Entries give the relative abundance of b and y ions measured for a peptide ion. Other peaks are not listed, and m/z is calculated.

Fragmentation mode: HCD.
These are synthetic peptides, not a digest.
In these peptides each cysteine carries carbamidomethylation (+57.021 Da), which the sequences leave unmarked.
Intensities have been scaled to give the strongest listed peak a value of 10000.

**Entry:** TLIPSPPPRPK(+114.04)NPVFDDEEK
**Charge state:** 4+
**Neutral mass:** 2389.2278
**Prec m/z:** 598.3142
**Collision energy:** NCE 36
MZ  rel. int.  label
147.1128  2000  y1
215.1390  10000  b2
276.1554  1500  y2
328.2231  500  b3
405.1980  700  y3
520.2249  2300  y4
594.6321  1801  y14^3
626.9830  3000  y15^3
635.2519  1500  y5
782.3203  4900  y6
842.9181  3899  y13^2
891.4445  7500  y14^2
939.9709  4099  y15^2
978.4415  1200  y8
983.4869  2100  y16^2

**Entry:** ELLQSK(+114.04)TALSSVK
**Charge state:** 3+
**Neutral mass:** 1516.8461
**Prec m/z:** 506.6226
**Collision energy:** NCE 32
MZ  rel. int.  label
147.1128  2400  y1
243.1339  2300  b2
246.1812  1300  y2
267.1683  300  y5^2
333.2133  1500  y3
353.2107  200  y7^2
420.2453  6699  y4
474.2797  1600  y8^2
517.7957  1801  y9^2
533.3293  7300  y5
571.3086  400  b5
581.8250  500  y10^2
604.3665  7100  y6
638.3670  1300  y11^2
705.4141  10000  y7
947.5520  500  y8
1034.5841  2800  y9

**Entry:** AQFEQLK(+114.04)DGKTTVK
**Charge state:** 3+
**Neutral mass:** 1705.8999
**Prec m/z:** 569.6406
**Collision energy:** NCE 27
MZ  rel. int.  label
147.1128  600  y1
200.1030  2500  b2
317.2001  300  y6^2
347.1714  200  b3
347.2289  100  y3
448.2766  200  y4
495.7826  400  y8^2
552.3246  400  y9^2
616.3539  600  y10^2
633.3930  200  y6
680.8752  1100  y11^2
748.4199  500  y7
754.4094  10000  y12^2
818.4387  200  y13^2
990.5579  400  y8
1103.6418  300  y9

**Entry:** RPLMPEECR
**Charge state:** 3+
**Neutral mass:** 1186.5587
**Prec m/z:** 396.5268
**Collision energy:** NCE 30
MZ  rel. int.  label
175.1190  1500  y1
254.1611  1200  b2
335.1496  2000  y2
345.6474  3101  y5^2
367.2452  10000  b3
464.1922  2800  y3
498.2857  4800  b4
593.2348  3501  y4
690.2875  7002  y5

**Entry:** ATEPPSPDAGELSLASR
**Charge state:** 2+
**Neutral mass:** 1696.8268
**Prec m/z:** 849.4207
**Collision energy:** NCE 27
MZ  rel. int.  label
558.2882  200  y11^2
583.2722  200  b6
650.3306  200  y13^2
698.8570  10000  y14^2
832.4523  200  y8
903.4894  200  y9
1115.5691  700  y11
1299.6539  500  y13
1396.7067  300  y14